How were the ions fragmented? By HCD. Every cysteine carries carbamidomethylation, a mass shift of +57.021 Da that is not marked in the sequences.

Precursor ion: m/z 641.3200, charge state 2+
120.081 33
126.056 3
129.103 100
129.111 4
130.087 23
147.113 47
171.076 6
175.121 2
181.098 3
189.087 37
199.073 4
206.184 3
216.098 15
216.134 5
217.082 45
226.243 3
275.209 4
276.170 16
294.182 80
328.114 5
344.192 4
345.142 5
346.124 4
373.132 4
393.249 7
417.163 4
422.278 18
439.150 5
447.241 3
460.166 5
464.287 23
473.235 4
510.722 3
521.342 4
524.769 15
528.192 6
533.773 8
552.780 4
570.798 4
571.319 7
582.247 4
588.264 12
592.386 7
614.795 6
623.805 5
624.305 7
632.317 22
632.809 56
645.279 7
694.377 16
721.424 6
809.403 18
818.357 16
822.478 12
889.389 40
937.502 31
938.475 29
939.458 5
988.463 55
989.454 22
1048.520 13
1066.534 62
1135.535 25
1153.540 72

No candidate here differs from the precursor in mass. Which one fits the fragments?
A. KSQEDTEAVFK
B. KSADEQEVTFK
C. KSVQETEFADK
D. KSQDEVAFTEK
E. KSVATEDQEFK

Candidate A. Counting the matched b and y ions gives 15 for A, 6 for B, 4 for C, 7 for D and 6 for E.

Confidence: 0.99
Identified fragments: 129.103 y1-H2O | 294.182 y2 | 1153.540 y10 | 632.809 precursor-NH3 2+ | 988.463 b9 | 147.113 y1 | 217.082 internal DT | 889.389 b8 | 189.087 internal DT-CO | 120.081 F immonium | 1135.535 b10 | 464.287 y4 | 130.087 y1-NH3 | 632.317 precursor-H2O 2+ | 809.403 y7 | 694.377 y6 | 818.357 b7 | 276.170 y2-H2O | 216.098 internal SQ | 588.264 b5 | 393.249 y3 | 328.114 internal EDT-H2O | 216.134 b2 | 345.142 internal SQE | 460.166 internal SQED | 473.235 b4 | 346.124 internal EDT | 344.192 b3 | 373.132 internal QED | 417.163 internal DTEA | 199.073 internal DT-H2O